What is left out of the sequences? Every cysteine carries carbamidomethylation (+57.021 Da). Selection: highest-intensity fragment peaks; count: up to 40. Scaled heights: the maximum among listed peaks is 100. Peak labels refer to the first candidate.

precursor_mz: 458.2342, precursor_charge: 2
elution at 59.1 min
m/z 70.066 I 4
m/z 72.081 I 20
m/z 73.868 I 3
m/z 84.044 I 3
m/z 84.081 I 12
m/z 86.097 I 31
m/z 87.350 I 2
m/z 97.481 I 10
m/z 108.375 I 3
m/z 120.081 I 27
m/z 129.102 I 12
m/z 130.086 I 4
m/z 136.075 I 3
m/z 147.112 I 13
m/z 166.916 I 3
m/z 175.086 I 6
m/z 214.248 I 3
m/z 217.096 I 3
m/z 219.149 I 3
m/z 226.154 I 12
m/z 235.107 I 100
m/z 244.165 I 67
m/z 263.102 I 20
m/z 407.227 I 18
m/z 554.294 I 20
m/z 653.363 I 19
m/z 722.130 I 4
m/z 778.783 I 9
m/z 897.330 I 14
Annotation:
  235.107 a2
  244.165 y2
  120.081 imm F
  72.081 imm V
  263.102 b2
  554.294 y4
  653.363 y5
  407.227 y3
  147.112 y1
  84.081 imm K-17
  129.102 y1-18
  226.154 y2-18
  130.086 y1-17
  70.066 imm P
  136.075 imm Y
Possible identities:
1. DFVFYPK: 99%
Formula: C47H62N8O11 | Monoisotopic mass: 914.4538 Da | Cleavages seen: 5 of 6 | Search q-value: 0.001 | Protein match: Glutathione S-transferase (GSPATT00005873001, A0BZQ4) | Position in protein: 114-120 | Measured neutral mass: 914.454 Da

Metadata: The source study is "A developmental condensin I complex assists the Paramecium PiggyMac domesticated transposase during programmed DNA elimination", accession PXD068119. Sample species: Paramecium tetraurelia. Proteins were subjected to digestion with trypsin. Instrument = timsTOF Pro 2.